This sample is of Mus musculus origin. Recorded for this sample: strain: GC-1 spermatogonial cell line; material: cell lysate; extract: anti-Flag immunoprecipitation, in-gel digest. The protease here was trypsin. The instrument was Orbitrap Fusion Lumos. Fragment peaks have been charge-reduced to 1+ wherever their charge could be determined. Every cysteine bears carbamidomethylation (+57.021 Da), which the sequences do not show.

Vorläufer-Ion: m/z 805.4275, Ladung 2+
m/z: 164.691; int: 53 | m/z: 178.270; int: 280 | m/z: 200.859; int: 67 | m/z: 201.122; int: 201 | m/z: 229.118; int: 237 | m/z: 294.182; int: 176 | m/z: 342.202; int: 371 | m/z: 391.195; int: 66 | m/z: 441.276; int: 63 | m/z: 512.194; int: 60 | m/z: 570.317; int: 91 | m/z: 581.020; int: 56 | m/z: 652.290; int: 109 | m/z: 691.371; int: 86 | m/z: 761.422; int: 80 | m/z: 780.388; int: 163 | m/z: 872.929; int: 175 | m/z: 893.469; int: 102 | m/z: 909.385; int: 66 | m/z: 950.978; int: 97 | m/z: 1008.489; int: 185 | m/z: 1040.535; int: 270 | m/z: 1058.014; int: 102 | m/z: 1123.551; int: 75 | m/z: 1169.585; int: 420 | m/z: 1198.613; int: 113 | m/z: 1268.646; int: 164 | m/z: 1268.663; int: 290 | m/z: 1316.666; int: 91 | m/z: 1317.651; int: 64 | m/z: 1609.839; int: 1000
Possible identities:
* DIIVEFIKNEDFK, probability 0.99
Precursor error: +0.3 ppm
Explained intensity: 67%
Bond coverage: 8 of 12
Protein: Pre-mRNA-splicing factor 38A (Prpf38a, Q4FK66)
Position in protein: 85-97
Protein's organism: Mus musculus
Identified fragments:
precursor	1609.839
y9	1169.585
b3	342.202
y8	1040.535
b2	229.118
a2	201.122
y2	294.182
y10	1268.646
y6	780.388
y5	652.290
y7	893.469
b11	1316.666
b5	570.317
y11²⁺	691.371
y3-H2O	391.195
b4	441.276